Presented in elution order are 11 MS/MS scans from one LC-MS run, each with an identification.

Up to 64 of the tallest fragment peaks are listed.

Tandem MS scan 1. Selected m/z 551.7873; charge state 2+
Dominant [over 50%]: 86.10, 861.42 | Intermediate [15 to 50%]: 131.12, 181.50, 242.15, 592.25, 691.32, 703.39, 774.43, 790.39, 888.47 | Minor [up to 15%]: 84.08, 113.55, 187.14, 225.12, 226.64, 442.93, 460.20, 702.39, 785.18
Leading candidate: IQAVVEQC(+57.02)R (confident)
Theoretical neutral mass: 1101.5601 Da
Error: -0.0 ppm
Assigned peaks:
  86.10 immonium L/I
  225.12 b2-NH3
  242.15 b2
  592.25 y4
  691.32 y5
  790.39 y6
  861.42 y7

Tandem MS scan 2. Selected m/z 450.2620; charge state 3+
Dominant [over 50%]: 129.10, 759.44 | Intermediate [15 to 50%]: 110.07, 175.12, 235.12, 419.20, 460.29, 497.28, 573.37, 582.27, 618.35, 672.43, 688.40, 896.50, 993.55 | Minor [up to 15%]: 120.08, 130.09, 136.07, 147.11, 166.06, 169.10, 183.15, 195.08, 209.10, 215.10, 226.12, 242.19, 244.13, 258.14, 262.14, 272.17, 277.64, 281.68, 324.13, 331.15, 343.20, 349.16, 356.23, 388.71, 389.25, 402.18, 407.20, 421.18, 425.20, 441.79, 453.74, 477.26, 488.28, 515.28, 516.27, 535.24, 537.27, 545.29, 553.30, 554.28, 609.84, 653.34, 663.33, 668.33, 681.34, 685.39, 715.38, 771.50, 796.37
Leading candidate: LKNPHADIATIR (confident)
Theoretical neutral mass: 1347.7623 Da
Error: +1.4 ppm
Assigned peaks:
  110.07 immonium H
  175.12 y1
  209.10 internal HA
  235.12 internal PH
  242.19 b2
  324.13 internal HAD
  349.16 internal NPH
  388.71 b7++
  389.25 y3
  421.18 internal PHAD
  460.29 y4
  477.26 internal KNPH
  488.28 y9-H2O++
  497.28 y9++
  545.29 y10-H2O++
  573.37 y5
  609.84 y11-NH3++
  618.35 y11++
  688.40 y6
  759.44 y7
  896.50 y8
  993.55 y9

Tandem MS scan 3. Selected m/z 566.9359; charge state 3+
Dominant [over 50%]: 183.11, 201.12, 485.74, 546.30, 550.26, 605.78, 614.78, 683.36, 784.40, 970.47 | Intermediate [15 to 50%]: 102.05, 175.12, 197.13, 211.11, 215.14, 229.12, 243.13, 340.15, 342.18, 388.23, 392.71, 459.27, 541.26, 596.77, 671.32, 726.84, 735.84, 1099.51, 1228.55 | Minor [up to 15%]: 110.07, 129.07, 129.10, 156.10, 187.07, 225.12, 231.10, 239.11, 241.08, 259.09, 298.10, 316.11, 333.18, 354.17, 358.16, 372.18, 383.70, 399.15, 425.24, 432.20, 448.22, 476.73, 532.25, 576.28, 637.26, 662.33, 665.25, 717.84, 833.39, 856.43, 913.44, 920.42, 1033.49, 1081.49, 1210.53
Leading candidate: EVEIEEGETHSAGGVR (confident)
Theoretical neutral mass: 1697.7857 Da
Error: +0.1 ppm
Assigned peaks:
  102.05 a1
  110.07 immonium H
  129.07 internal AG
  175.12 y1
  187.07 internal EG
  201.12 a2
  211.11 b2-H2O
  215.14 internal EI-CO
  225.12 internal EI-H2O
  229.12 b2
  231.10 internal ET
  239.11 internal TH
  241.08 internal EE-H2O
  243.13 internal EI
  259.09 internal EE
  298.10 internal EEG-H2O
  316.11 internal EEG
  333.18 y7-H2O++
  340.15 b3-H2O
  342.18 y7++
  354.17 internal EIE-H2O
  358.16 b3
  372.18 internal EIE
  383.70 y8-H2O++
  388.23 y4
  392.71 y8++
  448.22 y9-H2O++
  459.27 y5
  476.73 y10-H2O++
  485.74 y10++
  541.26 y11-H2O++
  546.30 y6
  550.26 y11++
  605.78 y12-H2O++
  614.78 y12++
  671.32 y13++
  683.36 y7
  726.84 y14-H2O++
  735.84 y14++
  784.40 y8
  913.44 y9
  970.47 y10
  1099.51 y11
  1228.55 y12

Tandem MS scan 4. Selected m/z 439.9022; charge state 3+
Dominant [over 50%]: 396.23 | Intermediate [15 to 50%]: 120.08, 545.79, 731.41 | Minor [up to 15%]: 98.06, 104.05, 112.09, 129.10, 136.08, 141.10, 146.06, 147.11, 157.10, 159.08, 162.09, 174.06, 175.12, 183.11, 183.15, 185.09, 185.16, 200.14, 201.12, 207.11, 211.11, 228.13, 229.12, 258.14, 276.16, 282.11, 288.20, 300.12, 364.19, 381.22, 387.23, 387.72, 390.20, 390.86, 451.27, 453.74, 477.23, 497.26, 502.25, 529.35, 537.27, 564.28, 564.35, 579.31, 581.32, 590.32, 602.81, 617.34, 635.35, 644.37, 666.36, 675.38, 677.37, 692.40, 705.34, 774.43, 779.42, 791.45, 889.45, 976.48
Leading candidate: LNPSDPLSYRR (confident)
Theoretical neutral mass: 1316.6837 Da
Error: +0.8 ppm
Assigned peaks:
  112.09 immonium R-NH3
  136.08 immonium Y
  157.10 internal PS-CO
  175.12 y1
  183.11 internal LS-H2O
  185.09 internal PS
  200.14 a2
  201.12 internal LS
  211.11 b2-NH3
  228.13 b2
  282.11 internal PSD-H2O
  300.12 internal PSD
  364.19 y9+++
  387.23 y6-H2O++
  387.72 y6-NH3++
  396.23 y6++
  453.74 y7++
  497.26 y8++
  537.27 y9-NH3++
  545.79 y9++
  581.32 y4
  602.81 y10++
  617.34 internal PLSYR
  677.37 y5-NH3
  774.43 y6-NH3
  791.45 y6
  889.45 y7-NH3
  976.48 y8-NH3

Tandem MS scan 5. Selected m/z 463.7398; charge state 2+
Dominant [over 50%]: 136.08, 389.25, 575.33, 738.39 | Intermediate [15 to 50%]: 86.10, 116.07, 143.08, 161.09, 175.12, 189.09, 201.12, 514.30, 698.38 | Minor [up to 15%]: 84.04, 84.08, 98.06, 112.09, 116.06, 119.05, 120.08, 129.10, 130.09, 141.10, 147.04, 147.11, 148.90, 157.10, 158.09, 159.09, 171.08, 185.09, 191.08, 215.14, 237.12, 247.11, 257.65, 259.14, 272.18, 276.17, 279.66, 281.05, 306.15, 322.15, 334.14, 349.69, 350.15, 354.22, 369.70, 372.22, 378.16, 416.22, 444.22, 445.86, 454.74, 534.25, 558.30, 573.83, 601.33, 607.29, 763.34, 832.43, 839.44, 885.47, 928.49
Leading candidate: STYWLTR (confident)
Theoretical neutral mass: 925.4658 Da
Error: -0.8 ppm
Assigned peaks:
  86.10 immonium L/I
  112.09 immonium R-NH3
  136.08 immonium Y
  158.09 y1-NH3
  159.09 immonium W
  161.09 a2
  171.08 b2-H2O
  175.12 y1
  189.09 b2
  215.14 internal LT
  259.14 y2-NH3
  276.17 y2
  279.66 y4-NH3++
  322.15 internal YW-CO
  334.14 b3-H2O
  350.15 internal YW
  369.70 y5++
  372.22 y3-NH3
  389.25 y3
  454.74 precursor-H2O++
  558.30 y4-NH3
  575.33 y4
  738.39 y5
  839.44 y6

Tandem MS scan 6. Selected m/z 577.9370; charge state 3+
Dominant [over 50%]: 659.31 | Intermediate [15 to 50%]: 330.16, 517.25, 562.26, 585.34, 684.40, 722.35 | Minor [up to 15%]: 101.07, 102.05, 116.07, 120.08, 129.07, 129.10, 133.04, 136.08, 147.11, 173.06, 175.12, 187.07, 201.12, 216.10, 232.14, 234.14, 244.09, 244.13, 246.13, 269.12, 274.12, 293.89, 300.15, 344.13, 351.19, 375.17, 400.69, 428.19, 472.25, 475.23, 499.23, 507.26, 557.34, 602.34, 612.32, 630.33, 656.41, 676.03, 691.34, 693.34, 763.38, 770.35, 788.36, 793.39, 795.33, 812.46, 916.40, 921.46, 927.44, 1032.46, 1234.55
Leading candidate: C(+57.02)LTAAIADGAEPSNEGR (confident)
Theoretical neutral mass: 1730.7894 Da
Error: -0.1 ppm
Assigned peaks:
  101.07 internal GA-CO
  102.05 immonium E
  129.07 internal GA
  133.04 a1
  173.06 internal DG
  175.12 y1
  187.07 internal AD
  216.10 internal NE-CO
  232.14 y2
  244.09 internal NE
  244.13 internal TAA
  246.13 a2
  274.12 b2
  300.15 internal IAD
  330.16 y6++
  375.17 b3
  428.19 b4-H2O
  475.23 y4
  499.23 b5-H2O
  517.25 b5
  562.26 y5
  602.34 a6
  612.32 b6-H2O
  630.33 b6
  659.31 y6
  770.35 y7-H2O
  788.36 y7

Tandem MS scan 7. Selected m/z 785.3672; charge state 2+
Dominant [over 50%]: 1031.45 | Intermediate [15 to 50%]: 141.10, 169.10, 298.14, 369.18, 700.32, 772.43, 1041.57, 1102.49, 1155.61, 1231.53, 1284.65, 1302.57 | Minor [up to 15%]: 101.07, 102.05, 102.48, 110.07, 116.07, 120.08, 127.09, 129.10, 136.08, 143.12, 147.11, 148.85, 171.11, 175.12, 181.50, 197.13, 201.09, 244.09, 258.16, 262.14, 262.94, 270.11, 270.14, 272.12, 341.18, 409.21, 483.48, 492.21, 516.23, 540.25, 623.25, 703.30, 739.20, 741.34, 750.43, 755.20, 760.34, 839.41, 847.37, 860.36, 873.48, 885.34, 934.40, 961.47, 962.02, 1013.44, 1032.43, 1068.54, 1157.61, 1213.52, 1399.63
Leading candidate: VAPAEAPSSGYMFDK (confident)
Theoretical neutral mass: 1568.7181 Da
Error: +1.1 ppm
Assigned peaks:
  102.05 immonium E
  120.08 immonium F
  129.10 y1-H2O
  136.08 immonium Y
  141.10 internal AP-CO
  143.12 a2
  147.11 y1
  169.10 internal AP
  171.11 b2
  201.09 internal AE
  262.14 y2
  272.12 internal AEA
  298.14 internal PAE
  369.18 internal APAE
  409.21 y3
  492.21 internal PSSGY
  516.23 y9++
  540.25 y4
  623.25 internal PSSGYM
  700.32 y13++
  760.34 y6
  847.37 y7
  934.40 y8
  1013.44 y9-H2O
  1031.45 y9
  1102.49 y10
  1213.52 y11-H2O
  1231.53 y11
  1302.57 y12
  1399.63 y13

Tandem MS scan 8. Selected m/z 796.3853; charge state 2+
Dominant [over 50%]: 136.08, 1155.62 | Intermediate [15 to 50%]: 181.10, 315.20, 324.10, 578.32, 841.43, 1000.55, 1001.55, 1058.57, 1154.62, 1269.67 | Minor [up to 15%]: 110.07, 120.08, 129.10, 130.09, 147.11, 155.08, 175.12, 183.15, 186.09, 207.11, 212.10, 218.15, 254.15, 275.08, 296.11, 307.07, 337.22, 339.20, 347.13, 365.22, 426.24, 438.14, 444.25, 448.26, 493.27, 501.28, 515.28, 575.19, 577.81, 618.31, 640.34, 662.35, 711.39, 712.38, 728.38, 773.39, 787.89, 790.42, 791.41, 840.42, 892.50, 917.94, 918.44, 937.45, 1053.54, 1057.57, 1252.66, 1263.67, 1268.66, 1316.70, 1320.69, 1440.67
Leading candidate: YC(+57.02)NPGPLQFAEPAK (confident)
Theoretical neutral mass: 1590.7501 Da
Error: +3.8 ppm
Assigned peaks:
  120.08 immonium F
  129.10 y1-H2O
  130.09 y1-NH3
  136.08 immonium Y
  147.11 y1
  218.15 y2
  296.11 a2
  315.20 y3
  324.10 b2
  339.20 internal PLQ
  365.22 internal PGPL
  426.24 y4-H2O
  438.14 b3
  444.25 y4
  493.27 internal PGPLQ
  515.28 y5
  575.19 b5-NH3
  577.81 y11++
  640.34 internal PGPLQF
  662.35 y6
  1000.55 y9
  1057.57 y10
  1154.62 y11
  1268.66 y12

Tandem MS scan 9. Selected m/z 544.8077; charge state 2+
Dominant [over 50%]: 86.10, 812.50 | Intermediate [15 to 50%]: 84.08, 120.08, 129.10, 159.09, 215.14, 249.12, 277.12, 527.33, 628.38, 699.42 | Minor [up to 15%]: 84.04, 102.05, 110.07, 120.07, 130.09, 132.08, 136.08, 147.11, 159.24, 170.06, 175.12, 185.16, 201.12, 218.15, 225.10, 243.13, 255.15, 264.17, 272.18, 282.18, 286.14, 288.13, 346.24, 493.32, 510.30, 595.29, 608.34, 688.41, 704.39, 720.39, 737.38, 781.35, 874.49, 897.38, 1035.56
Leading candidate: FEIATPALAR (confident)
Theoretical neutral mass: 1087.6026 Da
Error: -1.6 ppm
Assigned peaks:
  84.04 immonium E-H2O
  86.10 immonium L/I
  102.05 immonium E
  120.08 immonium F
  175.12 y1
  215.14 internal EI-CO
  243.13 internal EI
  249.12 a2
  264.17 y5++
  277.12 b2
  510.30 y5-NH3
  527.33 y5
  628.38 y6
  699.42 y7
  812.50 y8

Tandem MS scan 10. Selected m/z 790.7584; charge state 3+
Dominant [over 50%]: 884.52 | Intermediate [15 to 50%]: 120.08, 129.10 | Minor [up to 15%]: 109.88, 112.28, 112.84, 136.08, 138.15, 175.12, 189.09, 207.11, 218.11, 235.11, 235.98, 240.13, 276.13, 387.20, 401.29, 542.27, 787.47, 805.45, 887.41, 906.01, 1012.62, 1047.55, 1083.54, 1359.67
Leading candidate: TSAGDKPETPVFQKPTVADLLR (fairly confident)
Theoretical neutral mass: 2369.2591 Da
Error: -2.4 ppm
Assigned peaks:
  120.08 immonium F
  175.12 y1
  189.09 b2
  401.29 y3
  542.27 b11++
  787.47 y7
  884.52 y8
  887.41 b9
  906.01 y16++
  1012.62 y9
  1083.54 b11

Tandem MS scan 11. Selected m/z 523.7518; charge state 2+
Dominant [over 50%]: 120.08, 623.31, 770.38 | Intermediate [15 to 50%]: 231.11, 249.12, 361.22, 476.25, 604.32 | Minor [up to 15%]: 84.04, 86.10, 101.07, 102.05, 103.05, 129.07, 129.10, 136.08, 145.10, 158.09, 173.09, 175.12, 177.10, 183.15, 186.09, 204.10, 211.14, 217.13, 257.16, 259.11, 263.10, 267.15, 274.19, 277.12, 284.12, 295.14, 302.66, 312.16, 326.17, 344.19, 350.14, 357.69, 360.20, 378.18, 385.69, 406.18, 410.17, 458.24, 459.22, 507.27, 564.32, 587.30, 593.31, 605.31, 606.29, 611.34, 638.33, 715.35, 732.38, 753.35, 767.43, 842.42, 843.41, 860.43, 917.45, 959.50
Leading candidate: EFFFDSVR (confident)
Theoretical neutral mass: 1045.4869 Da
Error: +2.1 ppm
Assigned peaks:
  84.04 immonium E-H2O
  102.05 a1
  120.08 immonium F
  158.09 y1-NH3
  175.12 y1
  249.12 a2
  257.16 y2-NH3
  259.11 b2-H2O
  263.10 internal FD
  267.15 internal FF-CO
  274.19 y2
  277.12 b2
  295.14 internal FF
  312.16 y5++
  344.19 y3-NH3
  350.14 internal FDS
  361.22 y3
  385.69 y6++
  406.18 b3-H2O
  410.17 internal FFD
  458.24 y4-H2O
  459.22 y4-NH3
  476.25 y4
  605.31 y5-H2O
  606.29 y5-NH3
  623.31 y5
  753.35 y6-NH3
  770.38 y6
  917.45 y7

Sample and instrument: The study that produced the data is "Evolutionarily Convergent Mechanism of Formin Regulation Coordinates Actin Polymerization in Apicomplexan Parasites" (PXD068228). The sample derives from Toxoplasma gondii ME49. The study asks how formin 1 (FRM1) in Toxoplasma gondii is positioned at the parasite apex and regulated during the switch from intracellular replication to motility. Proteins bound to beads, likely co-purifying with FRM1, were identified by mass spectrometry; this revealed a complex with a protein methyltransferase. The sample: strain: ME49; extract: in-gel tryptic digest. Digestion: trypsin. For these measurements the instrument was Orbitrap Eclipse.